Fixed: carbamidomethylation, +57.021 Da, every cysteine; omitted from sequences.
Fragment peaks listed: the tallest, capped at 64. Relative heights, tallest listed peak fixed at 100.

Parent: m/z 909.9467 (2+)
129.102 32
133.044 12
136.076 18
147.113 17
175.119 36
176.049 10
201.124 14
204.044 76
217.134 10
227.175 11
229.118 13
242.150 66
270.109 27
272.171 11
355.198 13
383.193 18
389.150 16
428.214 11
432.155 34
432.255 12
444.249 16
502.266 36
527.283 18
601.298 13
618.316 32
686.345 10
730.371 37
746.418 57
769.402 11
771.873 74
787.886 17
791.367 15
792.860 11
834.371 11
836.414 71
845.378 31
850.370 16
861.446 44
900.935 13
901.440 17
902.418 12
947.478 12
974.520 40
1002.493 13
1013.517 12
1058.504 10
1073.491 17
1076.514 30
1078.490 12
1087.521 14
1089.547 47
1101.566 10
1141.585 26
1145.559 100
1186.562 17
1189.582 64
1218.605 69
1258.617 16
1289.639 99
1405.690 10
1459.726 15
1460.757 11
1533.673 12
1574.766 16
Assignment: FPDGLAEDIDKGEVSAR [99%]
Mods: none
Molecular formula: C78H123N21O29
Backbone bonds with an ion: 13 of 16
From protein: Elongation factor 2 (EEF2, P13639)
Taxon: Homo sapiens
Measured neutral mass: 1817.879 Da
Stretches of unproven order: G4-L5, V14-A16
Identified fragments:
129.102 32 n/a
133.044 12 n/a
136.076 18 n/a
147.113 17 n/a
175.119 36 y1
176.049 10 n/a
201.124 14 DI-CO internal
204.044 76 n/a
217.134 10 a2
227.175 11 n/a
229.118 13 DI internal
242.150 66 GLA internal
270.109 27 PDG internal
272.171 11 n/a
355.198 13 n/a
383.193 18 PDGL internal
389.150 16 n/a
428.214 11 n/a
432.155 34 n/a
432.255 12 y4
444.249 16 n/a
502.266 36 n/a
527.283 18 n/a
601.298 13 b6
618.316 32 y6
686.345 10 n/a
730.371 37 y14^2
746.418 57 y7
769.402 11 n/a
771.873 74 n/a
787.886 17 y15^2
791.367 15 n/a
792.860 11 n/a
834.371 11 n/a
836.414 71 y16^2
845.378 31 b8
850.370 16 n/a
861.446 44 y8
900.935 13 prec-H2O^2
901.440 17 prec-NH3^2
902.418 12 n/a
947.478 12 n/a
974.520 40 y9
1002.493 13 n/a
1013.517 12 n/a
1058.504 10 n/a
1073.491 17 b10
1076.514 30 n/a
1078.490 12 n/a
1087.521 14 n/a
1089.547 47 y10
1101.566 10 n/a
1141.585 26 n/a
1145.559 100 n/a
1186.562 17 n/a
1189.582 64 n/a
1218.605 69 y11
1258.617 16 b12
1289.639 99 y12
1405.690 10 n/a
1459.726 15 y14
1460.757 11 n/a
1533.673 12 n/a
1574.766 16 y15

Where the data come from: The biological material was derived from Homo sapiens. Fragmentation: HCD.